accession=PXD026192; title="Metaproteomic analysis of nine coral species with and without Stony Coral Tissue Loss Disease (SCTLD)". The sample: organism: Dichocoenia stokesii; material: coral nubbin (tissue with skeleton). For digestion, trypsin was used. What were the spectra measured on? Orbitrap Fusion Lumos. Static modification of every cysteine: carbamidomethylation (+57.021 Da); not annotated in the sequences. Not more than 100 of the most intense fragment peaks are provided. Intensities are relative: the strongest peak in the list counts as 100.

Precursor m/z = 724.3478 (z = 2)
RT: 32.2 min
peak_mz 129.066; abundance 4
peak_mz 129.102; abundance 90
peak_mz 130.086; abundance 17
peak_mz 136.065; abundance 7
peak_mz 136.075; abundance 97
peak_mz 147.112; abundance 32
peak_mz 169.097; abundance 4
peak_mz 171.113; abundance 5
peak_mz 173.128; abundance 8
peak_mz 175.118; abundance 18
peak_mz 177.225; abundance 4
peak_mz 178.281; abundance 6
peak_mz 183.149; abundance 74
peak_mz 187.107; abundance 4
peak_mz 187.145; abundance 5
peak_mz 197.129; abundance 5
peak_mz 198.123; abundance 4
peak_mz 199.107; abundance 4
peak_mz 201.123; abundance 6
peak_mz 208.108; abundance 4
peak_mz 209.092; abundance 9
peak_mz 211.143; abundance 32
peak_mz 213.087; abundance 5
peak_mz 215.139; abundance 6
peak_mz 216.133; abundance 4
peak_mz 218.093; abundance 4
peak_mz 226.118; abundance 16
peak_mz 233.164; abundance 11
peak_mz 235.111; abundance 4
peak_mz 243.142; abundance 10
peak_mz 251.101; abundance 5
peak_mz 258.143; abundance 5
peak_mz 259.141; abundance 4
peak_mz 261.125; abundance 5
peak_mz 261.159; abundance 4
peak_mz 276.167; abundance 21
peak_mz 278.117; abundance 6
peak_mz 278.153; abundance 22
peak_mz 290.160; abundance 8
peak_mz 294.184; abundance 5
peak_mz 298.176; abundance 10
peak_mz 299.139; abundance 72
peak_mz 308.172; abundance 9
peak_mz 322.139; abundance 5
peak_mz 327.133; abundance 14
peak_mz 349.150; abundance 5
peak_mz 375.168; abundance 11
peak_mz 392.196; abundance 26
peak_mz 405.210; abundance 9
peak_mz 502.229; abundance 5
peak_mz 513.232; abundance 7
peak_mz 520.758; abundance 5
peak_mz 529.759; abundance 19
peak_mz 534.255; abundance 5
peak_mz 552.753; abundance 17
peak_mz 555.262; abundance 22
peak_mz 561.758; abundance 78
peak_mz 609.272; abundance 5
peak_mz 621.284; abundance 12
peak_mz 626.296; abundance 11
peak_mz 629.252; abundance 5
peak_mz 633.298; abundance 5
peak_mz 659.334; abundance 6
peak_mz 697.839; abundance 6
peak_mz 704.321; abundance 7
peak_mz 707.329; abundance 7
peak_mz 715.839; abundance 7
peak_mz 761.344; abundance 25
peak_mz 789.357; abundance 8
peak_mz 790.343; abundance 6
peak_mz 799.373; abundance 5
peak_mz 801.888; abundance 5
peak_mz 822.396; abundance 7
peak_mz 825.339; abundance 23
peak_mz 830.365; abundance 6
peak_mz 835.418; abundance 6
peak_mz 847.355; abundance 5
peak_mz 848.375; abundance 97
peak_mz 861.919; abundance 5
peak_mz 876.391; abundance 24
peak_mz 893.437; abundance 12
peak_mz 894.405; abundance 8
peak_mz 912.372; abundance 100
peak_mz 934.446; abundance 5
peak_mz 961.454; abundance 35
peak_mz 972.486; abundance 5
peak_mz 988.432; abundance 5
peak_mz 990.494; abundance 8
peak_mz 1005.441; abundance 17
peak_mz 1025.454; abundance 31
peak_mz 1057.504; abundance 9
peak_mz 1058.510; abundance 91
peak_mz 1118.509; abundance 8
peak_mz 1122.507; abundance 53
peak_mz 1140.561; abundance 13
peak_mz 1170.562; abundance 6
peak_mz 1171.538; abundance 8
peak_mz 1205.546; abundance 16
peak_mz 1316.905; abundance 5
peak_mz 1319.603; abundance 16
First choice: KNSLESYAYNMK
Chance of being right: 0.99
Modifications: none
Molecular formula: C63H98N16O21S
Intensity explained: 30%
Backbone bonds with an ion: 11 of 11
Peak identities:
m/z 136.08: immonium Y
m/z 129.10: y1-H2O
m/z 147.11: y1
m/z 392.20: y3
m/z 876.39: y7
m/z 278.15: y2
m/z 555.26: y4
m/z 1005.44: y8
m/z 130.09: y1-NH3
m/z 1205.55: y10
m/z 1319.60: y11
m/z 226.12: b2-NH3
m/z 893.44: b8
m/z 375.17: y3-NH3
m/z 626.30: y5
m/z 243.14: b2
m/z 1118.51: y9
m/z 789.36: y6
m/z 715.84: precursor-NH3²⁺
m/z 822.40: b7
m/z 1170.56: b10
m/z 659.33: b6
m/z 349.15: internal AYN
m/z 609.27: y5-NH3
m/z 261.13: y2-NH3
m/z 322.14: internal SYA